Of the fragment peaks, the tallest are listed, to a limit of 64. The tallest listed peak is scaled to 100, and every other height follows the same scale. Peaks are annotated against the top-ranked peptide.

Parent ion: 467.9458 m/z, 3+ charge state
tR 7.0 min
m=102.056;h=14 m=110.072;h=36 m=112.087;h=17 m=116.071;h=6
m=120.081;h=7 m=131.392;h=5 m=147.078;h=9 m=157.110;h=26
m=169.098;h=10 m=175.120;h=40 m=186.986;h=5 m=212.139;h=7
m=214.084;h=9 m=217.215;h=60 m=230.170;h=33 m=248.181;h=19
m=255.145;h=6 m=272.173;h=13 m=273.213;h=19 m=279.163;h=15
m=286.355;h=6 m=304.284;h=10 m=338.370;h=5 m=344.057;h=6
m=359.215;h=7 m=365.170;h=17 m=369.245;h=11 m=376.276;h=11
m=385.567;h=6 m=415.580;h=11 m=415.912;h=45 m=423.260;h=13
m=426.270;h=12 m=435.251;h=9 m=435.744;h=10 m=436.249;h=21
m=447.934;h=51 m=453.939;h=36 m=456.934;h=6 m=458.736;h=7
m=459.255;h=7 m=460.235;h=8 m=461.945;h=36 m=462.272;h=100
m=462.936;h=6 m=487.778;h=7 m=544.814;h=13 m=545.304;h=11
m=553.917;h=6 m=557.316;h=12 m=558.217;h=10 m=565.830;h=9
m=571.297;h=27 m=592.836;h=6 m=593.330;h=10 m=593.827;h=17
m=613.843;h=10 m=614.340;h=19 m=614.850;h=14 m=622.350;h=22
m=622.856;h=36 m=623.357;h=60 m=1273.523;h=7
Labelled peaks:
ion	m/z
y1 +R	175.12
y2 +P	272.17
y4 +ER	557.32
y4^2+	279.16
b1 +[TMT6plex]-E	359.22
b3^2+ +K[TMT6plex]E	423.26
b4^2+ +E	487.78
b5^2+ +R	565.83
y1-H2O	157.11
y2-NH3	255.15
precursor-H2O^3+	461.95
precursor-NH3^3+	462.27
imm(E)	102.06
imm(R-NH3)	112.09
intact tag	230.17
Proposed peptide: [TMT6plex]-EK[TMT6plex]EERPR (95%)
Modified residues: a TMT 6/10/11-plex tag on the N-terminus and a TMT 6/10/11-plex tag on K2
Formula: C54[13C]8H106N16[15N]2O18
Monoisotopic mass: 1400.8142 Da
Error: +1.0 ppm
Share of listed intensity explained: 31%
Backbone bonds with an ion: 5 of 6
From protein: AP-3 complex subunit delta-1 (Ap3d1, F7F0K5)
Location: 932-938
Organism: Rattus norvegicus
Order not fixed by the main ion series: K2-E3

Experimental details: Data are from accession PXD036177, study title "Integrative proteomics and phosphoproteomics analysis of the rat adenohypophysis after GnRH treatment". Origin (species): Rattus norvegicus. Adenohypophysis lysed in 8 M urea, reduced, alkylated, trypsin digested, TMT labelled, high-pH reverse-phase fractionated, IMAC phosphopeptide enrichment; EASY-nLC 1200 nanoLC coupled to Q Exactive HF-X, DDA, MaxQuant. Conditions of this sample: material: adenohypophysis; multiplexed conditions: negative control and GnRH (gonadorelin) treated. Digestion protease: trypsin. Fragmentation by HCD.